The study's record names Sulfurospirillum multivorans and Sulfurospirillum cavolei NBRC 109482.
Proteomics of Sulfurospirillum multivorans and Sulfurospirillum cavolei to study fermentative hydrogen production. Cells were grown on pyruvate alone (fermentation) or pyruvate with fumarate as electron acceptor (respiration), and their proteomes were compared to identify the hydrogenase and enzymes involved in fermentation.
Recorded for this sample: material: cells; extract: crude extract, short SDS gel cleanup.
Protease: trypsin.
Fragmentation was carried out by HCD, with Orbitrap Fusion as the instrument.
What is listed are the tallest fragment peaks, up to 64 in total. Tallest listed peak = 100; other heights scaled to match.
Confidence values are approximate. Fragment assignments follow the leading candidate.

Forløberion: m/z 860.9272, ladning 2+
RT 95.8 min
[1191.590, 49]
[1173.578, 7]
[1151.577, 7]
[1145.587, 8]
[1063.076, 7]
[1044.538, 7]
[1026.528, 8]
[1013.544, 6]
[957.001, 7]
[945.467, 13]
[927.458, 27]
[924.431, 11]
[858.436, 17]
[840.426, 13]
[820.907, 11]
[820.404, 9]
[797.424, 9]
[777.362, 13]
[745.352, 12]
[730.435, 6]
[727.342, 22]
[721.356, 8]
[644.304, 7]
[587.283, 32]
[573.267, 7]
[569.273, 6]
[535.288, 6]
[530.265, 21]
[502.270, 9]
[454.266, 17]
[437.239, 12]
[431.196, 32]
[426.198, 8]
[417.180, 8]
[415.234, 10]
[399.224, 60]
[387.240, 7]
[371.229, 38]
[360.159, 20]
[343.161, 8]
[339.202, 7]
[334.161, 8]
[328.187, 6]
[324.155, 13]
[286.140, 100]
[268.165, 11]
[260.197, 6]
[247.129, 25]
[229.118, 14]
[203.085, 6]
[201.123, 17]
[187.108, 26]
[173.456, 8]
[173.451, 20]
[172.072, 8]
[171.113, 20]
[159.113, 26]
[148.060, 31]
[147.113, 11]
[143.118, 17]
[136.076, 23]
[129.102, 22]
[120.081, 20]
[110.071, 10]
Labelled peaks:
- 120.08: imm F
- 143.12: a2
- 148.06: y1
- 171.11: b2
- 229.12: y2-H2O
- 247.13: y2
- 268.17: internal PGL
- 286.14: b3
- 328.19: internal VDL
- 334.16: y3
- 360.16: internal DLM
- 371.23: a4
- 399.22: b4
- 415.23: internal PGLF
- 502.27: a5
- 530.27: b5
- 587.28: internal PGLFGN[+0.9840]
- 777.36: y8
- 797.42: b8
- 924.43: y9
- 1191.59: y12
Suggested sequence: AVDLMPGLFGN[+0.9840]GTISVE - 0.90
Formula: C76H121N17O26S | Calculated mass: 1719.8389 Da | Error: +0.5 ppm | Intensity explained: 50% | Protein: RND family multidrug efflux pump (SMUL_1711, A0AA86ALN5) | Position in protein: 216-232 | Observed mass: 1719.840 Da